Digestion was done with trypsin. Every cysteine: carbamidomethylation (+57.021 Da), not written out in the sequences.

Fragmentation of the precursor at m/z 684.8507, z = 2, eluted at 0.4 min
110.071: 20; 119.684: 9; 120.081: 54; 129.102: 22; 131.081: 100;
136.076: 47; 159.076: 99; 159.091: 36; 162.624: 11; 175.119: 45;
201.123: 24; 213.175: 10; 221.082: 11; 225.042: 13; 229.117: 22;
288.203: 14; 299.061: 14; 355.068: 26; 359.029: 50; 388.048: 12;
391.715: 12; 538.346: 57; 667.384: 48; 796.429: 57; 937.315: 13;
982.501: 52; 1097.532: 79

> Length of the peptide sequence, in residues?
Number of residues: 11.

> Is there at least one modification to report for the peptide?
Nope.

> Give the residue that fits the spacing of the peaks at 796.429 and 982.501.
Peak-to-peak difference 186.072; matches tryptophan (W), residue mass 186.079.

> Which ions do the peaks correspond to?
175.12 (y1) | 288.20 (y2) | 538.35 (y4) | 667.38 (y5) | 796.43 (y6) | 982.50 (y7) | 1097.53 (y8) | 159.08 (b2) | 131.08 (a2) | 201.12 (int. LD-CO) | 229.12 (int. LD) | 110.07 (imm. H) | 159.09 (imm. W)

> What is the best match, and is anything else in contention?
SALDWEEHLLR 99%

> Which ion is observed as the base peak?
m/z 131.081 is identified as a2, representing the first 2 residues (SA), charge 1+, minus CO.